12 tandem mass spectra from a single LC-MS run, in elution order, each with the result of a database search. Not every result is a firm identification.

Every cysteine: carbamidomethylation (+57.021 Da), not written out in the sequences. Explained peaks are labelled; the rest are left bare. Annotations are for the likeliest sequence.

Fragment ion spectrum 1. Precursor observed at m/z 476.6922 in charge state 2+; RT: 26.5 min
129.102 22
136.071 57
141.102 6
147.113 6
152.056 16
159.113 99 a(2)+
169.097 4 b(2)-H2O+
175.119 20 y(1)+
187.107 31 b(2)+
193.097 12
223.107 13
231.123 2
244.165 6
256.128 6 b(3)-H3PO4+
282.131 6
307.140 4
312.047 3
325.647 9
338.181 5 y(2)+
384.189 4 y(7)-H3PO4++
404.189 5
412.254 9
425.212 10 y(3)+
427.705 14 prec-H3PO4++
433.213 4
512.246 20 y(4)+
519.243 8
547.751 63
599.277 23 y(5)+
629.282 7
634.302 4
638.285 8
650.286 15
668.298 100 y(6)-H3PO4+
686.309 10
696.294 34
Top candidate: SVS[Phospho]SSSYR
Confidence in the match: very likely, 90%
Close rivals: S[Phospho]VSSSSYR (long shot, 5%)

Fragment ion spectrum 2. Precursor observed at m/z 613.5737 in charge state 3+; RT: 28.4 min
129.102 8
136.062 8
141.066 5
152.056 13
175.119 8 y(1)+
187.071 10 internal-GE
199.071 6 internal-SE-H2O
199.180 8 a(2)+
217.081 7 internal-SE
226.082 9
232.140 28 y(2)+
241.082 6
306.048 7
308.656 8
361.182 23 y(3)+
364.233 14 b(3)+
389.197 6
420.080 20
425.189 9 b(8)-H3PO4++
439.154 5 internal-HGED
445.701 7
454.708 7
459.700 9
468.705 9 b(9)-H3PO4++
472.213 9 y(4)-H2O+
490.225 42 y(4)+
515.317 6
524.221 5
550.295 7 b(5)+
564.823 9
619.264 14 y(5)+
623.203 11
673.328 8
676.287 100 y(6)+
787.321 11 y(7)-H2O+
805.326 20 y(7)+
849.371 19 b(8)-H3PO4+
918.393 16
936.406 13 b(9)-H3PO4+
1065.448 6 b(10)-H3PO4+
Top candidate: LIHGEDS[Phospho]DSEGEEEGR
Confidence in the match: very likely, 95%

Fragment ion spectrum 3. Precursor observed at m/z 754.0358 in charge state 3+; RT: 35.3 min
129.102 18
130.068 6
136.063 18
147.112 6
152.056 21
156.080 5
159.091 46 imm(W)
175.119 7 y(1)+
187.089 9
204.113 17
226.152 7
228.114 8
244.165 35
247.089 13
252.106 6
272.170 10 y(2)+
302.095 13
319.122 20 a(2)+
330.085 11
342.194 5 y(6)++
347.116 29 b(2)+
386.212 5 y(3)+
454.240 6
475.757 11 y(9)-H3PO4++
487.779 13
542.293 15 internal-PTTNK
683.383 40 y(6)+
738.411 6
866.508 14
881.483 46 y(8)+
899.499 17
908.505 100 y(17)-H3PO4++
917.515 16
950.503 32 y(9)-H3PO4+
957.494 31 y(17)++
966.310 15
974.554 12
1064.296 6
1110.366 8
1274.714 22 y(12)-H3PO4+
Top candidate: WCPTTNKPVKS[Phospho]PTPTVNPR
Confidence in the match: very likely, 90%

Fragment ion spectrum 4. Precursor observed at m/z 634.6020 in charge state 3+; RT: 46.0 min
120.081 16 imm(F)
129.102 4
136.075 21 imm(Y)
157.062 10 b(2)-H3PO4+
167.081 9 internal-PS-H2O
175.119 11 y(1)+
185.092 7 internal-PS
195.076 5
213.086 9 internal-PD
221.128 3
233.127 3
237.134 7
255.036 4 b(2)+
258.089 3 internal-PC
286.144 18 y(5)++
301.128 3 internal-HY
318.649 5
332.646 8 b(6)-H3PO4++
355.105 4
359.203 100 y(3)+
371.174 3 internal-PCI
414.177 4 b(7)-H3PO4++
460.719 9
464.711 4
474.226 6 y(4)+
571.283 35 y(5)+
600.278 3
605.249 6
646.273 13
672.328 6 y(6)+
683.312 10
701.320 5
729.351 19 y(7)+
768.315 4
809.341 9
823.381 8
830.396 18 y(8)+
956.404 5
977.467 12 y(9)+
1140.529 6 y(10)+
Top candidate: SS[Phospho]PCIHYFTGTPDPSR
Confidence in the match: likely, 80%
Close rivals: S[Phospho]SPCIHYFTGTPDPSR (long shot, 15%)

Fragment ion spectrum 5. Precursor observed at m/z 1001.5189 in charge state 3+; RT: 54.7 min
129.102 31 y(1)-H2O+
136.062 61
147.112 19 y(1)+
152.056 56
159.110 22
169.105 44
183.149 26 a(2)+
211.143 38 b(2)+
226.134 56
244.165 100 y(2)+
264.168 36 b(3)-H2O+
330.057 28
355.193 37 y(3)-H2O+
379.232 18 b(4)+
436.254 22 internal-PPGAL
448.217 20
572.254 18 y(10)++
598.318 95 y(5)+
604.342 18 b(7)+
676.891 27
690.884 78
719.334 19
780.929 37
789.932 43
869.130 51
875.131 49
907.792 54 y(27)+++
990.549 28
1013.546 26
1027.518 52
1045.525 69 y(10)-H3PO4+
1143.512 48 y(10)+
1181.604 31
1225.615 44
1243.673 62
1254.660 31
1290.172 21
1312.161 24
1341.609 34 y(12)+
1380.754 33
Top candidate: LPAPPGALSTGPVLGPVHPTPPPSS[Phospho]PQEPK
Confidence in the match: likely, 70%
Close rivals: LPAPPGALSTGPVLGPVHPTPPPS[Phospho]SPQEPK (long shot, 15%)

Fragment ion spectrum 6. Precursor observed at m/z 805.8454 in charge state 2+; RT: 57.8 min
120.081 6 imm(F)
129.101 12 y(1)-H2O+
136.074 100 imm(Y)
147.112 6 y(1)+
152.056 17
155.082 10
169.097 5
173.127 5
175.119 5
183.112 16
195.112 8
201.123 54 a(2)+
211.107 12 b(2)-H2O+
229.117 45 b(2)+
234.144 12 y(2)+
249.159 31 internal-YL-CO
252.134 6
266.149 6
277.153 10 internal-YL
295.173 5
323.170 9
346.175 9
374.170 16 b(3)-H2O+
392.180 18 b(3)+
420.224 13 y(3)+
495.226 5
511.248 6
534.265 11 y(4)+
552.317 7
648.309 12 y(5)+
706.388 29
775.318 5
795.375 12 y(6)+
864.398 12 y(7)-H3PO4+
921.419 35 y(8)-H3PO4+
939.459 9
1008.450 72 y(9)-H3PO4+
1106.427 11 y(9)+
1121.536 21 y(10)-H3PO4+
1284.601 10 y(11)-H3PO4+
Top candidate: EVYLSGS[Phospho]FNNWSK
Confidence in the match: very likely, 95%

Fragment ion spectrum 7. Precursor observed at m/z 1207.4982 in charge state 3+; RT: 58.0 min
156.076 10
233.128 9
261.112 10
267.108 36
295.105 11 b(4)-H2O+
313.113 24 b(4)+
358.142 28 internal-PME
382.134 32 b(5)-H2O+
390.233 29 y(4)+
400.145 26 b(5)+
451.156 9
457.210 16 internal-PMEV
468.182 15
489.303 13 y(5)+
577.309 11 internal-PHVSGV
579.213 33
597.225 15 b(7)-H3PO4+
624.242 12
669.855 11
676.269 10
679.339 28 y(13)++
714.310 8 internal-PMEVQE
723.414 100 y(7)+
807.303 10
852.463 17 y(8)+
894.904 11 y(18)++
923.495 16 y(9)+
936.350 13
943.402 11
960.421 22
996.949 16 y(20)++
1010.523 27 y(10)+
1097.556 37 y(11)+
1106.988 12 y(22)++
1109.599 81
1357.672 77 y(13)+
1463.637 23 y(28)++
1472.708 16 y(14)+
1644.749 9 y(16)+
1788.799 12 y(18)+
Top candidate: [Gln->pyro-Glu]-QGSGSS[Phospho]QPMEVQEGYGFGSGDDPYSSAEPHVSGVK
Confidence in the match: toss-up, 50%
Close rivals: [Gln->pyro-Glu]-QGSGS[Phospho]SQPMEVQEGYGFGSGDDPYSSAEPHVSGVK (long shot, 30%); [Gln->pyro-Glu]-QGS[Phospho]GSSQPMEVQEGYGFGSGDDPYSSAEPHVSGVK (long shot, 10%)

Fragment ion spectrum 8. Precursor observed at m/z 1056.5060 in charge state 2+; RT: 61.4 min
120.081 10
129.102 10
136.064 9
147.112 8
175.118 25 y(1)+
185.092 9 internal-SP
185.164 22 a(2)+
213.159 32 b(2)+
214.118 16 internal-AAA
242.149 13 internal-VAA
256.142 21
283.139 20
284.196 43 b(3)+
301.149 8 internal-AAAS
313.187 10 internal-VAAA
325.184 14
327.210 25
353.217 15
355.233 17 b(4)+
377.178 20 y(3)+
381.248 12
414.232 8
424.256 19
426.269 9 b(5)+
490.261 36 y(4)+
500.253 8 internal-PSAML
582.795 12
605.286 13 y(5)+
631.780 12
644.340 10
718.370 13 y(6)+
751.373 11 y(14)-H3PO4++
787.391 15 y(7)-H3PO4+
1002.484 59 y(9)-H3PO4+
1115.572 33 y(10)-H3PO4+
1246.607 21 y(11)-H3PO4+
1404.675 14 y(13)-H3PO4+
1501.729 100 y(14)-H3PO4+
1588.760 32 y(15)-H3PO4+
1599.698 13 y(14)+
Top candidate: LVAAASPSAMLSQS[Phospho]LDLSDR
Confidence in the match: very likely, 90%
Close rivals: LVAAASPSAMLS[Phospho]QSLDLSDR (long shot, 5%)

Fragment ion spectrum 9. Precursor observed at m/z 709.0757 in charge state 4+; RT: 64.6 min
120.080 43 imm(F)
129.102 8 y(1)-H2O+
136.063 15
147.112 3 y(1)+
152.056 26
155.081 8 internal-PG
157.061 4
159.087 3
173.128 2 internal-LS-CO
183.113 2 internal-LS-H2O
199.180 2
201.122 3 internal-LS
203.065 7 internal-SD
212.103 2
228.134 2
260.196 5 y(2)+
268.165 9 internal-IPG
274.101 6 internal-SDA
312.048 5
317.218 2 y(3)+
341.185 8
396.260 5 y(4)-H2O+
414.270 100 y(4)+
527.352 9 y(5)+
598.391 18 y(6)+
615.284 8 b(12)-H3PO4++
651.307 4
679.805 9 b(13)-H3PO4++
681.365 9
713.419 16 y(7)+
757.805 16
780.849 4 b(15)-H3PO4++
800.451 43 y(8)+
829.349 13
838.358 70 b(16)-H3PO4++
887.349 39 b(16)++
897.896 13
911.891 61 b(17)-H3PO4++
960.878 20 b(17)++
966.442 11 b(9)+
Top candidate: GSDPSTHQRPPS[Phospho]EMADFLSDAIPGLK
Confidence in the match: toss-up, 60%
Close rivals: GSDPS[Phospho]THQRPPSEMADFLSDAIPGLK (long shot, 20%); GS[Phospho]DPSTHQRPPSEMADFLSDAIPGLK (long shot, 10%); GSDPST[Phospho]HQRPPSEMADFLSDAIPGLK (long shot, 5%)

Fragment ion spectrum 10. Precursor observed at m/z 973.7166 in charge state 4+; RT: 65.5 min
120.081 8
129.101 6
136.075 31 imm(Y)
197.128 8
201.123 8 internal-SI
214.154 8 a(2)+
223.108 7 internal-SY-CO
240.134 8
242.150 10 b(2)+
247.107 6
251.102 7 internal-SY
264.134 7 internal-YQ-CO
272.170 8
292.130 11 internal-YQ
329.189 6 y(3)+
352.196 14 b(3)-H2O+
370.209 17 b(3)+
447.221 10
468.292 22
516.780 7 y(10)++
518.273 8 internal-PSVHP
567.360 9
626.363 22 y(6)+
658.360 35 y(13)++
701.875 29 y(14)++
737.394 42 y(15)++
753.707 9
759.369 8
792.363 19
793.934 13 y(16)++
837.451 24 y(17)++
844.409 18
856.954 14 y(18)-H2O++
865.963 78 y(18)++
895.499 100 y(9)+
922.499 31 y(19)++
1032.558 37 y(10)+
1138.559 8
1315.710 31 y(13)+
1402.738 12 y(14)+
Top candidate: QIQPS[Phospho]PPWSYDQSYQYLGSIASPSVHPATPISPGR
Confidence in the match: long shot, 35%
Close rivals: QIQPSPPWSYDQSY[Phospho]QYLGSIASPSVHPATPISPGR (long shot, 15%); QIQPSPPWSY[Phospho]DQSYQYLGSIASPSVHPATPISPGR (long shot, 15%); QIQPSPPWSYDQS[Phospho]YQYLGSIASPSVHPATPISPGR (long shot, 10%)

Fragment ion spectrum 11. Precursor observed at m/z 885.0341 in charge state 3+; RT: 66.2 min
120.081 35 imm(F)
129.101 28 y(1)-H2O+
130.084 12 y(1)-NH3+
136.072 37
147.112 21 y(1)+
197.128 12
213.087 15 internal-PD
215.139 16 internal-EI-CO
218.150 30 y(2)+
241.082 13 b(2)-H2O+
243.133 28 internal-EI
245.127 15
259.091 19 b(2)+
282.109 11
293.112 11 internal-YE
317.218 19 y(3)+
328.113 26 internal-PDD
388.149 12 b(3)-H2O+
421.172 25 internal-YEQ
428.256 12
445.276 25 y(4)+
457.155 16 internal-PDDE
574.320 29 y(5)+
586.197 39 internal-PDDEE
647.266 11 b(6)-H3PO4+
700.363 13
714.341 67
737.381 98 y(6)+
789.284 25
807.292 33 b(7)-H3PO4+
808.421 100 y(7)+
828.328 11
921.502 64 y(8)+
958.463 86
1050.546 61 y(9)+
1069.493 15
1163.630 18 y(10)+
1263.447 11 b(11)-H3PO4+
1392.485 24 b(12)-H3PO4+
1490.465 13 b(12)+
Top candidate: EEFAS[Phospho]TCPDDEEIELAYEQVAK
Confidence in the match: likely, 65%
Close rivals: EEFAST[Phospho]CPDDEEIELAYEQVAK (long shot, 35%)

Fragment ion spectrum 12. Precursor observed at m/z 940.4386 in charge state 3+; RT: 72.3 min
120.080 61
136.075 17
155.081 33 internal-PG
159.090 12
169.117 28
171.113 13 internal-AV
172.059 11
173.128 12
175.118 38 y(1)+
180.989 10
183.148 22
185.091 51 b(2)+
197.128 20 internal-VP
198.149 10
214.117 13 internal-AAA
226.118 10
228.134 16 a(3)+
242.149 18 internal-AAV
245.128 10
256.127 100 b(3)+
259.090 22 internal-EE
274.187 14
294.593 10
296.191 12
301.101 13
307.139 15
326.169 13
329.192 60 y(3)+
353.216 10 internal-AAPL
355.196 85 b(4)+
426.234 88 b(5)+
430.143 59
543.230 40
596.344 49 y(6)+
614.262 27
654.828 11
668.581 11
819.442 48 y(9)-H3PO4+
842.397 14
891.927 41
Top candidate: [Acetyl]-AAAVAAPLAAGGEEAAATTS[Phospho]VPGS[Phospho]PGLPGR
Confidence in the match: toss-up, 45%
Close rivals: [Acetyl]-AAAVAAPLAAGGEEAAATT[Phospho]SVPGS[Phospho]PGLPGR (long shot, 25%); [Acetyl]-AAAVAAPLAAGGEEAAAT[Phospho]TSVPGS[Phospho]PGLPGR (long shot, 20%)

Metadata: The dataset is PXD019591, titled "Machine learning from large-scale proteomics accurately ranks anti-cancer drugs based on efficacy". The sample under study is from Homo sapiens. Urea lysis, trypsin digestion, Oasis HLB desalting, TiO2 phosphopeptide enrichment; LC-MS/MS on Dionex UltiMate 3000 with Q Exactive Plus, 60 min gradient, data-dependent HCD acquisition. Experimental condition: material: cancer cell line. The protease used was trypsin. Acquired on Q Exactive Plus.